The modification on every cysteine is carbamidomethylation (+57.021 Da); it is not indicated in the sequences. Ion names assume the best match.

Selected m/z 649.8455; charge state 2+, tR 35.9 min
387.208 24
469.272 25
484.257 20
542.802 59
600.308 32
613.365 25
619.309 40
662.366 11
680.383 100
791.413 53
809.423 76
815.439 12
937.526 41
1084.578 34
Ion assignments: y3 +W[Trp->Kynurenin]FK at 484.257, y5 +PV at 680.383, y6 +E at 809.423, y7 +K at 937.526, y8 +F at 1084.578, y8++ at 542.802, y9++ +D at 600.308, b5 at 619.309, b7 +PV at 815.439, y6-H2O at 791.413
Best hit: VDFKEPVW[Trp->Kynurenin]FK
Probability: 90%
Calculated monoisotopic mass: 1297.6707 Da; Precursor mass error: +4.4 ppm; Matched intensity: 85%; Backbone bonds with an ion: 6 of 9; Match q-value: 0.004; Protein match: Chlorophyll a-b binding protein 3, chloroplastic (LHCB3, Q9S7M0); Taxon: Arabidopsis thaliana; Residues the ladder does not order: P6-V7, W8-K10

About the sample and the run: This sample is of Arabidopsis thaliana origin. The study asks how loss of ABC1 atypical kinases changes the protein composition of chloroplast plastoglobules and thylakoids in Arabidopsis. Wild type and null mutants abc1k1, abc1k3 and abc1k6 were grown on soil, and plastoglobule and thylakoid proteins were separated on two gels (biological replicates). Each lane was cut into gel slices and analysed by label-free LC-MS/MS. Experimental condition: strain: Col-0; time: 2.5 weeks growth; medium: soil, 16 hour photoperiod. The protease used was trypsin. These spectra were measured on Q Exactive.